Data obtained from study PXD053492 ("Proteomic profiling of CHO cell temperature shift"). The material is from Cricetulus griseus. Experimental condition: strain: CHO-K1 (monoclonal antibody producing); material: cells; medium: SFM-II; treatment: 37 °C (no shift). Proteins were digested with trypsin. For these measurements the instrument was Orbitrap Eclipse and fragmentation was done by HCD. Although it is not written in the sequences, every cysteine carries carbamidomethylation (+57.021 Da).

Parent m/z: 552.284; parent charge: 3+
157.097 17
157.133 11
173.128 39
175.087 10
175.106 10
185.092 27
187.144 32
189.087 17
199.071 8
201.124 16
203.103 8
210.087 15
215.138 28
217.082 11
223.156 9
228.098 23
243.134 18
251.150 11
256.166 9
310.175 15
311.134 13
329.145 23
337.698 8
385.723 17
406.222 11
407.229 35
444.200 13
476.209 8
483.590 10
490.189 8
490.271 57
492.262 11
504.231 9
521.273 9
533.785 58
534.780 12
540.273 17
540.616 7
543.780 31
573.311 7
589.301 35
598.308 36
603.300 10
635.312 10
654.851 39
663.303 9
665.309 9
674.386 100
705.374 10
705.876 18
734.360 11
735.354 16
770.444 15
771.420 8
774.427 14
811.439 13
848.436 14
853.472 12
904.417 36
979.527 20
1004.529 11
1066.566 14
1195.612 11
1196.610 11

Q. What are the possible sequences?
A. GSTTLESPAHPGLPYK
Match confidence: secure

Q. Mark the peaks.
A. SP-CO internal 157.097, TT-CO internal 175.106, SP internal 185.092, TL-CO internal 187.144, ST internal 189.087, ES-H2O internal 199.071, TT internal 203.103, TL internal 215.138, ES internal 217.082, b3-H2O+ 228.098, LE internal 243.134, y2+ 310.175, b4-H2O+ 329.145, y6++ 337.698, y7++ 406.222, y3+ 407.229, y9++ 490.271, y10++ 533.785, PAHPGL internal 573.311, y11-H2O++ 589.301, y11++ 598.308, y12++ 654.851, y6+ 674.386, y13++ 705.374, y7+ 811.439, y9+ 979.527, y10+ 1066.566, y11+ 1195.612, y11+ isotope 1196.610

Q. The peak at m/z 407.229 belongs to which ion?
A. The peak at m/z 407.229 is assigned to y3+, which represents the last 3 residues (PYK), charge 1+.

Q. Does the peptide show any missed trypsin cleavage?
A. Missed cleavages: none.

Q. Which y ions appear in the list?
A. y2, y3, y6, y7, y9, y10, y11, y12 and y13.